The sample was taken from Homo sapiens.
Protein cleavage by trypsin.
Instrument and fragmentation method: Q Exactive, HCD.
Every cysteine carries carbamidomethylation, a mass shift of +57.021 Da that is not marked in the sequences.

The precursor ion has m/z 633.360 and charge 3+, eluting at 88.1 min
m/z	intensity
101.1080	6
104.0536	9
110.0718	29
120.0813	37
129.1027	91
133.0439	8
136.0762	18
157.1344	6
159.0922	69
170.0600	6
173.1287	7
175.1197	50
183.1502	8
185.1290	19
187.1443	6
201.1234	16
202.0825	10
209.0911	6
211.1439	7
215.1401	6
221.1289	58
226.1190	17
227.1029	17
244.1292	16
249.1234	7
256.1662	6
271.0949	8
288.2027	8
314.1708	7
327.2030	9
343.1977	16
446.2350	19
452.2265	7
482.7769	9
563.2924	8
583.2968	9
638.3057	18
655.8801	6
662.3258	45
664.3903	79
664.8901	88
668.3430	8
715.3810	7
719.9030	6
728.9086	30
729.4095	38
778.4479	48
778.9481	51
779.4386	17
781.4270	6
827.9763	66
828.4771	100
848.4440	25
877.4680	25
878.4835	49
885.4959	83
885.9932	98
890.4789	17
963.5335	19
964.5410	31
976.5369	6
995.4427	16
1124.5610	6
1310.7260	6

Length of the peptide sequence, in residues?
15 residues long.

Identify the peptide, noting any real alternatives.
* KDVVEPLLRPQWYVR - firm

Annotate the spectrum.
- 101.11: a1
- 136.08: imm Y
- 159.09: imm W
- 175.12: y1
- 226.12: b2-H2O
- 227.10: b2-NH3
- 244.13: b2
- 314.17: int DVV
- 343.20: b3
- 655.88: y10-NH3++
- 664.39: y10++
- 664.89: y10++ isotope
- 719.90: y11-H2O++
- 728.91: y11++
- 729.41: y11++ isotope
- 778.45: y12++
- 778.95: y12++ isotope
- 827.98: y13++
- 828.48: y13++ isotope
- 848.44: y6
- 885.50: y14++
- 885.99: y14++ isotope
- 1310.73: y10-NH3

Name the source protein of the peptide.
Valine--tRNA ligase (VARS1, P26640), residues 667 to 681.

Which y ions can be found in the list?
y1, y6, y10, y11, y12, y13 and y14.

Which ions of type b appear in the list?
b2 and b3.